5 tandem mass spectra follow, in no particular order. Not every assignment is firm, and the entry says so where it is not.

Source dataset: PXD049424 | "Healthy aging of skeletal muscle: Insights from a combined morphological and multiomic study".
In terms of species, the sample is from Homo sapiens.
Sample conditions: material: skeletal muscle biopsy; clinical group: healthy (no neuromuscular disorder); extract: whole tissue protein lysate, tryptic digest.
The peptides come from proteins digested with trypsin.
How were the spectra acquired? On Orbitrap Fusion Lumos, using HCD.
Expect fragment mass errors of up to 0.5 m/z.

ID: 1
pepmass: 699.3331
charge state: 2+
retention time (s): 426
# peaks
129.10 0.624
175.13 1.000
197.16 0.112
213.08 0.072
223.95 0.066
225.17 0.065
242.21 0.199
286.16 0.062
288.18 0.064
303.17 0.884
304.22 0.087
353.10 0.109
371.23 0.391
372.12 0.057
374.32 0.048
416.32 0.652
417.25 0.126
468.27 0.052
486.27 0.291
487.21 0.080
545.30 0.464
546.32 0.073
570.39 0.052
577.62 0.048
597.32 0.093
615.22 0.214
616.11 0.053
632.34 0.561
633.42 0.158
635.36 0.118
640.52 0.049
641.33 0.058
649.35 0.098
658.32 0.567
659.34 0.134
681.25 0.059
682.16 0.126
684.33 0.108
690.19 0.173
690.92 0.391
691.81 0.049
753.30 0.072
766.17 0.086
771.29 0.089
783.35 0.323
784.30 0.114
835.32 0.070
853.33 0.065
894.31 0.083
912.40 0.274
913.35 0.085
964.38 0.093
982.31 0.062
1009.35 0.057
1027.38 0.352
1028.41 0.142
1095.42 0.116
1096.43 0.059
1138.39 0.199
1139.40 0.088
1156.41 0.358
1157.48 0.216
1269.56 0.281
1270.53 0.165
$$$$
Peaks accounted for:
ion	m/z
y1 +R	175.13
y2 +K	303.17
y3 +L	416.32
y4 +E	545.30
y5 +S	632.34
y6 +C[+47.9847]	783.35
y7 +E	912.40
y8 +D	1027.38
y9 +E	1156.41
y10 +L	1269.56
y10++	635.36
b2 +KL	242.21
b3 +E	371.23
b4 +D	486.27
b5 +E	615.22
b6 +C[+47.9847]	766.17
b7 +S	853.33
b8 +E	982.31
b9 +L	1095.42
y2-NH3	286.16
y7-H2O	894.31
y8-H2O	1009.35
y9-H2O	1138.39
b3-H2O	353.10
b4-H2O	468.27
b5-H2O	597.32
b7-H2O	835.32
b8-H2O	964.38
precursor-H2O++	690.19
b3 iso1	372.12
y3 iso1	417.25
b4 iso1	487.21
y4 iso1	546.32
b5 iso1	616.11
y5 iso1	633.42
y6 iso1	784.30
y7 iso1	913.35
y8 iso1	1028.41
b9 iso1	1096.43
y9 iso1	1157.48
y10 iso1	1270.53
Top hit: KLEDEC[+47.9847]SELKR (90%)
Share of listed intensity explained: 74%
Order taken from the database: none

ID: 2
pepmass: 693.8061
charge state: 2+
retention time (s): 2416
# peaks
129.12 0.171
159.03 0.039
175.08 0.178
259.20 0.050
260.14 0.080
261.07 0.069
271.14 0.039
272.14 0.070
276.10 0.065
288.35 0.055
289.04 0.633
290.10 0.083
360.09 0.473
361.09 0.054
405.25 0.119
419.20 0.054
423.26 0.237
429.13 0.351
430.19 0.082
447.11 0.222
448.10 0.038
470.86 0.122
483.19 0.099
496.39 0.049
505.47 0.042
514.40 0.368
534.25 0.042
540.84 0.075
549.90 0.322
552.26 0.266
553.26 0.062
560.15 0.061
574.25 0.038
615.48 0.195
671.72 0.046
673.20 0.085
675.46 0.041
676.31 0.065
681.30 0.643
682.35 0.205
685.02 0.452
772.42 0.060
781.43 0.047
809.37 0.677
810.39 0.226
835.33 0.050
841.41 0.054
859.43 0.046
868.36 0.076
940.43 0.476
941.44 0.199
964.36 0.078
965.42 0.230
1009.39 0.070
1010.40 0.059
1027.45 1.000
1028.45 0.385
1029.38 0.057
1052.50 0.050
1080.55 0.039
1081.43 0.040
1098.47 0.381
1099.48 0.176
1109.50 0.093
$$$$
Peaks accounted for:
ion	m/z
y1 +R	175.08
y2 +T	276.10
y3 +F	423.26
y4 +E	552.26
y5 +E	681.30
y6 +K	809.37
y7 +M	940.43
y7++	470.86
y8 +S	1027.45
y8++	514.40
y9 +A	1098.47
y9++	549.90
y10++ +M	615.48
b2 +[+27.9949]-EM	289.04
b3 +A	360.09
b4 +S	447.11
b7 +MKE	835.33
b8 +E	964.36
y2-NH3	259.20
y4-H2O	534.25
y8-H2O	1009.39
y9-H2O	1080.55
y9-NH3	1081.43
b2-H2O	271.14
b4-H2O	429.13
b5-H2O	560.15
a4	419.20
y6++ or y3-H2O	405.25
precursor-H2O++	685.02
b3 iso1	361.09
b4-H2O iso1	430.19
b4 iso1	448.10
y4 iso1	553.26
y5 iso1	682.35
y6 iso1	810.39
y7 iso1	941.44
y8 iso1	1028.45
y9 iso1	1099.48
Top hit: [+27.9949]-EMASMKEEFTR (90%)
Share of listed intensity explained: 83%
Order taken from the database: none

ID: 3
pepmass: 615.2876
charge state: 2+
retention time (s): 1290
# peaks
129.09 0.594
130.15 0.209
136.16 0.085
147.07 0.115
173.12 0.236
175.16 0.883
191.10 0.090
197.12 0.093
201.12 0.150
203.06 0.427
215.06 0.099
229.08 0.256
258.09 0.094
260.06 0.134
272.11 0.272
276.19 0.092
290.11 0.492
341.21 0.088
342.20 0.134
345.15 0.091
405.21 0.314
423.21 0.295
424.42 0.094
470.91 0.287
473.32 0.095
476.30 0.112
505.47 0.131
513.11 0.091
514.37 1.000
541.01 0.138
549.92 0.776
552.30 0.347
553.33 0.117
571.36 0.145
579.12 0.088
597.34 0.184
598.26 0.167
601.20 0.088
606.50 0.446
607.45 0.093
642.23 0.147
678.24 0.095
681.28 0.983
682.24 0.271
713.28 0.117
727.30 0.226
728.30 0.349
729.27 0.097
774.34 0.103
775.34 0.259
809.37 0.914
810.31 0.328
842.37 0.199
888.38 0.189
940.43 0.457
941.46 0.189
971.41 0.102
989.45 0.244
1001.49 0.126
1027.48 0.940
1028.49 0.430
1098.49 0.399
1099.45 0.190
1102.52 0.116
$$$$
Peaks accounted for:
ion	m/z
y2 +TR	276.19
y3 +F	423.21
y4 +E	552.30
y5 +E	681.28
y5++	341.21
y6 +K	809.37
y7 +M	940.43
y7++	470.91
y8 +S	1027.48
y8++	514.37
y9 +A	1098.49
y9++	549.92
b2 +MA	203.06
b3 +S	290.11
b6 +MKE	678.24
y2-H2O	258.09
b3-H2O	272.11
y1 or a2	175.16
y6++ or y3-H2O	405.21
precursor-H2O++	606.50
y4 iso1	553.33
y5 iso1	682.24
y6 iso1	810.31
y7 iso1	941.46
y8 iso1	1028.49
y9 iso1	1099.45
Top hit: MASMKEEFTR (99%)
Share of listed intensity explained: 65%
Order taken from the database: T9-R10

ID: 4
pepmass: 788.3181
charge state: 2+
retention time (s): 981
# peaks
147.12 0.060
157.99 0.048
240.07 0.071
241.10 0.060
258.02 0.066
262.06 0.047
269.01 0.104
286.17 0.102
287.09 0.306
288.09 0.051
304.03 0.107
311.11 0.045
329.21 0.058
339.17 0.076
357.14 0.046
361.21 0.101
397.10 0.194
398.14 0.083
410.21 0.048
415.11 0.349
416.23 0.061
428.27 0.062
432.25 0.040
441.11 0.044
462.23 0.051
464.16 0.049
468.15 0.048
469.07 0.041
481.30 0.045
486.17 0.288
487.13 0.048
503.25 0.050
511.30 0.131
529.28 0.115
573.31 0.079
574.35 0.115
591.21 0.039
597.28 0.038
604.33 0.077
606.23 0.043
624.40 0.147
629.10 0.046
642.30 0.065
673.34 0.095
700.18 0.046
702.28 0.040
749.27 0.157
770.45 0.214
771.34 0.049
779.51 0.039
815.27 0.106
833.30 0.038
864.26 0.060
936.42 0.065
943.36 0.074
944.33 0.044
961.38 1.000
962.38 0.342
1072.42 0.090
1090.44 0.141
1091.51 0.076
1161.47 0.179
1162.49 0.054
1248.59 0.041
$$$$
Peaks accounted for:
ion	m/z
y1 +K	147.12
y2 +D	262.06
y4 +EA	462.23
y5 +E	591.21
y7 +GT	749.27
y8 +D	864.26
y9 +P	961.38
y9++	481.30
y10 +E	1090.44
y11 +A	1161.47
b1 +[+27.9949]-E	157.99
b2 +E	287.09
b3 +Q	415.11
b4 +A	486.17
y5-H2O	573.31
y9-H2O	943.36
y10-H2O	1072.42
b2-H2O	269.01
b3-H2O	397.10
b4-H2O	468.15
b5-H2O	597.28
b3 iso1	416.23
b4 iso1	487.13
y9 iso1	962.38
y10 iso1	1091.51
y11 iso1	1162.49
Top hit: [+27.9949]-EEQAEPDGTEEADK (80%)

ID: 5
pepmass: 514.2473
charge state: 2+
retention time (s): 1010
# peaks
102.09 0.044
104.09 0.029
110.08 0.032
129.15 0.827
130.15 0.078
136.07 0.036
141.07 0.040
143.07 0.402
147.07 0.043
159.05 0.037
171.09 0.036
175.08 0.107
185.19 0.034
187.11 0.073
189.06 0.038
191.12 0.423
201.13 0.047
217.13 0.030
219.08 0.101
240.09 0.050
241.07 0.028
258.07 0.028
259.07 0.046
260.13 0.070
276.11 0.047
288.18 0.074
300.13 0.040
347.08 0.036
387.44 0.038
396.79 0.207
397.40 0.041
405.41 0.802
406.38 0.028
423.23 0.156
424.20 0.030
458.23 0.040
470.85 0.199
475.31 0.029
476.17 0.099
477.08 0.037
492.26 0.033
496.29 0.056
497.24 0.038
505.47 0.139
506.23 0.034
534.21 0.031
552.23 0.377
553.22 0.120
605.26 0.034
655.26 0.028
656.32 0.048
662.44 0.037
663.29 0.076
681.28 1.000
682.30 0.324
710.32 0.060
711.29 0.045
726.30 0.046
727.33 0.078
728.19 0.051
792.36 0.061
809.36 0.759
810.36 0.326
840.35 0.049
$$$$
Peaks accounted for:
ion	m/z
y1 +R	175.08
y2 +T	276.11
y3 +F	423.23
y4 +E	552.23
y5 +E	681.28
y6 +K	809.36
y6++	405.41
y7++ +M	470.85
b2 +SM	219.08
b3 +K	347.08
b4 +E	476.17
b5 +E	605.26
y2-H2O	258.07
y2-NH3	259.07
y4-H2O	534.21
y5-H2O	663.29
y6-NH3	792.36
b2-H2O	201.13
b4-H2O	458.23
a2	191.12
precursor-H2O++	505.47
Imm-M	104.09
y3 iso1	424.20
b4 iso1	477.08
y4 iso1	553.22
y5 iso1	682.30
y6 iso1	810.36
Top hit: SMKEEFTR (99%)
Share of listed intensity explained: 65%
Order taken from the database: none